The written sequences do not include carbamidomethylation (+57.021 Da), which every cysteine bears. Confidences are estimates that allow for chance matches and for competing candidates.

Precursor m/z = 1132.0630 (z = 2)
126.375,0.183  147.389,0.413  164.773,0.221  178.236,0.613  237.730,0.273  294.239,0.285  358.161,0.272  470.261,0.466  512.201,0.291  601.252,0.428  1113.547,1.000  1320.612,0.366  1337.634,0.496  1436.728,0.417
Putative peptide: IIQDLEDVQTTSDDTVELTK - low, 60%
Annotation: 358.161: internal-DLE, 470.261: b4, 1320.612: y12-NH3, 1337.634: y12, 1436.728: y13

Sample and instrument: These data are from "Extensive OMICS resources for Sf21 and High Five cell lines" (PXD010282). The study's record names Spodoptera frugiperda and Trichoplusia ni. The sample: strain: High Five; material: cells; extract: tryptic peptides, high pH reversed-phase prefractionated; method: MaxQuant Andromeda peak list, HCD FTMS. Protease used: trypsin. Note that fragments of known charge are reported as if singly charged.